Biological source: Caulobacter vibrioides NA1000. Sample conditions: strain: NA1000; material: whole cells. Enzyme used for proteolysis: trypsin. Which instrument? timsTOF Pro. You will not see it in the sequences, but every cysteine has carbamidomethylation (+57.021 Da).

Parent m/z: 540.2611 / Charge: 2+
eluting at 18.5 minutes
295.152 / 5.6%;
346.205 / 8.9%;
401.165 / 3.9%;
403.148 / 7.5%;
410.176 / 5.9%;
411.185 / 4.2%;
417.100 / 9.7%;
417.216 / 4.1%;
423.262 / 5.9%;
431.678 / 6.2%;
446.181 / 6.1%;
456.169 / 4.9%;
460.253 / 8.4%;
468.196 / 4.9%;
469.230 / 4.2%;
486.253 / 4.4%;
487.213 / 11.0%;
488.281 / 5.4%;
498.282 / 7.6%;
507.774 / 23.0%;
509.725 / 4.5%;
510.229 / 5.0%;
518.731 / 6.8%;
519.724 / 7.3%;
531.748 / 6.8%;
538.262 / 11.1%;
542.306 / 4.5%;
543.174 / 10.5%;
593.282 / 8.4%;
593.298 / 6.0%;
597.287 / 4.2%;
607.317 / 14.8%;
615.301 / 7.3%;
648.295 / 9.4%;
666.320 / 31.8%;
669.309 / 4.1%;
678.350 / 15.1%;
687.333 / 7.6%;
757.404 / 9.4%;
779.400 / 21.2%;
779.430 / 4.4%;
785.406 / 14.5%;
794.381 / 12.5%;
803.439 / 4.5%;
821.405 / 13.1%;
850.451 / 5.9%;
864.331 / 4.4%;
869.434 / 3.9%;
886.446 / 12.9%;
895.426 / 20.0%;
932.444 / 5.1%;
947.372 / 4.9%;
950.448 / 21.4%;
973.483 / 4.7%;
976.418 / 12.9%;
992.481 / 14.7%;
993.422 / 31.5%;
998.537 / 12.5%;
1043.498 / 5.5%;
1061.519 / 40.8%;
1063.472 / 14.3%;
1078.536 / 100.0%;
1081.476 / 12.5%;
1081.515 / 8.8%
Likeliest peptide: SPTQQFTDR, probability 0.90
PTMs: none; Monoisotopic mass: 1078.5043 Da; Error: +3.1 ppm; Explained intensity: 13%; Cleavages seen: 5 of 8; Protein match: P-type Zn(2+) transporter (CCNA_02811, A0A0H3CA19); Protein positions: 271-279; Measured neutral mass: 1078.508 Da; Order not fixed by the main ion series: F6-R9
Ion assignments: p-NH3++ = 531.75; y4 = 538.26; y5 = 666.32; y6 = 794.38; y7 = 895.43; y8 = 992.48
Looks chimeric with: KEEVEAVM[+15.9949]K (2+, m/z 539.78): b4 = 486.25; y5 = 593.30; b5 = 615.30; b7 = 785.41; y7 = 821.41; b8 = 932.44; y8 = 950.45